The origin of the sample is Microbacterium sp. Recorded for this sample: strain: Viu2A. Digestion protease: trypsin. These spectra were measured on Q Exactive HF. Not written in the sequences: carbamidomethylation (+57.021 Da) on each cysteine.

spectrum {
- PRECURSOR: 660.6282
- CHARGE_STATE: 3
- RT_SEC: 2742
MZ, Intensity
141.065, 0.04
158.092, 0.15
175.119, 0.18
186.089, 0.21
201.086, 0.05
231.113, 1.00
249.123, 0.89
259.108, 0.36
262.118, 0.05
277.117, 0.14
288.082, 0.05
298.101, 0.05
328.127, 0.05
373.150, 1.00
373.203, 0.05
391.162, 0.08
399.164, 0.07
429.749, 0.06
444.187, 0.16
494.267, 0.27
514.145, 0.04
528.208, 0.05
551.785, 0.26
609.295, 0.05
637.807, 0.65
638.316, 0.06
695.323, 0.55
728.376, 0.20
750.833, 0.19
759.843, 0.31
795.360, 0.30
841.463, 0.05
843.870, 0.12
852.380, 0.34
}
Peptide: EFNAEDGDDELGSGVNRR
Confidence: 0.99
Modified residues: none
Elemental formula: C79H122N26O34
Error: +0.6 ppm
Explained intensity: 83%
Bond coverage: 11 of 17
Measured neutral mass: 1978.863 Da
Fragment assignments: 373.15 = b3-H2O, 249.12 = a2, 637.81 = y12^2, 695.32 = y13^2, 259.11 = b2-H2O, 852.38 = y16^2, 759.84 = y14^2, 795.36 = y15^2, 494.27 = y9^2, 551.79 = y10^2, 186.09 = int(NA), 728.38 = y7-NH3, 750.83 = y14-H2O^2, 175.12 = y1, 444.19 = b4-H2O, 158.09 = y1-NH3, 277.12 = b2, 843.87 = y16-NH3^2, 391.16 = b3, 429.75 = y8^2, 373.20 = y7^2, 609.30 = y11^2, 201.09 = int(AE), 262.12 = int(FN), 288.08 = int(DGD), 841.46 = y8-NH3